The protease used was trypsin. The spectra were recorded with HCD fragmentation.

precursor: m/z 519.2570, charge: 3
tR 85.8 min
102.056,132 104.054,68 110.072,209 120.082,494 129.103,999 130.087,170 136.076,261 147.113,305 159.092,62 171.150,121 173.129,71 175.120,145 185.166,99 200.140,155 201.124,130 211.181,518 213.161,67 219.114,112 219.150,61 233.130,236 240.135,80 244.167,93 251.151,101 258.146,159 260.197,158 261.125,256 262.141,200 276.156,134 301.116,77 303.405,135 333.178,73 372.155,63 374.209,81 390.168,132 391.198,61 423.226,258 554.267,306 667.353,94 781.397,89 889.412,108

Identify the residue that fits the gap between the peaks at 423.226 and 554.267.
With a residue mass of 131.040, methionine (M) matches the gap of 131.041.

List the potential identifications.
AKPYEGENLMFEK, 99%

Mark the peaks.
102.056 -> E immonium, 104.054 -> M immonium, 120.082 -> F immonium, 129.103 -> y1-H2O, 130.087 -> y1-NH3, 136.076 -> Y immonium, 147.113 -> y1, 200.140 -> b2, 258.146 -> y2-H2O, 276.156 -> y2, 301.116 -> internal-GEN, 372.155 -> internal-PYE-H2O, 390.168 -> internal-PYE, 391.198 -> y6++, 423.226 -> y3, 554.267 -> y4, 667.353 -> y5, 781.397 -> y6, 889.412 -> b8

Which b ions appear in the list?
b2 and b8.

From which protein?
Glutamate dehydrogenase, mitochondrial (Gdh, P54385), residues 355 to 367.

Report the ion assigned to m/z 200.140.
m/z 200.140 is identified as b2, representing the first 2 residues (AK), charge 1+.